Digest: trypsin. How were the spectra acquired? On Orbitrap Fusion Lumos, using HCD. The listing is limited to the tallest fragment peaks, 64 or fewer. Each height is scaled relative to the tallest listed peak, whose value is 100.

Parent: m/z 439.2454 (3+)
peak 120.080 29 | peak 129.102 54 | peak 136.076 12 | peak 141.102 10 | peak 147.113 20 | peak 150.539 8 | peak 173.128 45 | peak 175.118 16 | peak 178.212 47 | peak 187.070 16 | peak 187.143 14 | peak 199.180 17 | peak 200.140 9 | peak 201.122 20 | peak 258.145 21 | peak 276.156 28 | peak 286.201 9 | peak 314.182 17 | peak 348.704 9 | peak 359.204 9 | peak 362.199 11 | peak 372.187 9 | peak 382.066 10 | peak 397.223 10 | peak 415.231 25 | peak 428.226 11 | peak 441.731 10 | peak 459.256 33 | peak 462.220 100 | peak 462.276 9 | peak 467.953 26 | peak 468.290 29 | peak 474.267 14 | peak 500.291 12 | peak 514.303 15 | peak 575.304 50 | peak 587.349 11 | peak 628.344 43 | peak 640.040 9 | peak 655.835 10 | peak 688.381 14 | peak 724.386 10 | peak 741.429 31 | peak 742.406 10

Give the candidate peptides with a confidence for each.
* K[+114.0429]ATVNLLGEEK	99%

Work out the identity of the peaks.
147.113 y1; 276.156 y2; 462.220 y4; 575.304 y5; 688.381 y6; 314.182 b2; 415.231 b3; 514.303 b4; 628.344 b5; 741.429 b6; 129.102 y1-H2O; 258.145 y2-H2O; 397.223 b3-H2O; 173.128 internal-TV-CO; 187.070 internal-GE; 201.122 internal-TV

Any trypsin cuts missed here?
Zero missed sites.

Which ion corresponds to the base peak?
m/z 462.220 corresponds to y4, i.e. the last 4 residues (GEEK), charge 1+.